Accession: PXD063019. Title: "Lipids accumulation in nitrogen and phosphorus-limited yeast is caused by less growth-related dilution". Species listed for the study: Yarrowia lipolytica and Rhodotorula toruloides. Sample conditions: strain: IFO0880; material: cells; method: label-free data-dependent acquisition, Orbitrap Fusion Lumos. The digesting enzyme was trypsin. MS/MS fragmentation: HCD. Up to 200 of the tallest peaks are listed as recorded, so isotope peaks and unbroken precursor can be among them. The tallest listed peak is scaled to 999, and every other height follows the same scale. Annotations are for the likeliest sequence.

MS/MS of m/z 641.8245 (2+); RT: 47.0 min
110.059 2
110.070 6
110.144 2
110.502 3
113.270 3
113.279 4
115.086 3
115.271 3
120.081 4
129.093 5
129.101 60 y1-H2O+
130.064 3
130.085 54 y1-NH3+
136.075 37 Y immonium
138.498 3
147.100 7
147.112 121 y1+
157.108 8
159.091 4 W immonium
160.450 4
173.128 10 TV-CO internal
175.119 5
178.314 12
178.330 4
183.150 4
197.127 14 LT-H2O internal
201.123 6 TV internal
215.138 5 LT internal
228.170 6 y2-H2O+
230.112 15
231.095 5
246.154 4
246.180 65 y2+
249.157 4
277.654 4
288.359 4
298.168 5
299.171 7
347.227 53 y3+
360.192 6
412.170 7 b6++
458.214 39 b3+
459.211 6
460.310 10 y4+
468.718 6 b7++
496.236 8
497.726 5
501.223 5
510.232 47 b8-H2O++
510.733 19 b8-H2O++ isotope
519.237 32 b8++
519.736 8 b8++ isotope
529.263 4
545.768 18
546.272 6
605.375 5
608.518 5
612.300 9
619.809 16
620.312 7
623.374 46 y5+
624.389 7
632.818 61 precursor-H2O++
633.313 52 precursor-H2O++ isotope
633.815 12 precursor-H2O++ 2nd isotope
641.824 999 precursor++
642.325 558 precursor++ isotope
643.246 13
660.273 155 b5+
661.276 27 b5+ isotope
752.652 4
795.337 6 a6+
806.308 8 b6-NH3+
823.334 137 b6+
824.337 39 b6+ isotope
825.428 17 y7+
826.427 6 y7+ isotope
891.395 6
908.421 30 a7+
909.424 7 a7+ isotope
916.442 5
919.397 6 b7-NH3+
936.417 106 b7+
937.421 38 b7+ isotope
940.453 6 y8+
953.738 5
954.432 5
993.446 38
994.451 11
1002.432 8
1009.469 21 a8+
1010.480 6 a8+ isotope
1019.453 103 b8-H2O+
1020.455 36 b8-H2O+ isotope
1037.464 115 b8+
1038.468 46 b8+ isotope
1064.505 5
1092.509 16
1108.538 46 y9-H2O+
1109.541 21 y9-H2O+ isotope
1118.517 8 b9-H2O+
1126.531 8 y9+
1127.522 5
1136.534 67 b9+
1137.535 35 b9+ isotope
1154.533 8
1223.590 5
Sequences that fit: {"RWDSDYLTVK": "99%"}
Precursor error: -0.7 ppm | Intensity explained: 90% | Bond coverage: 8 of 9 | Precursor neutral mass: 1281.634 Da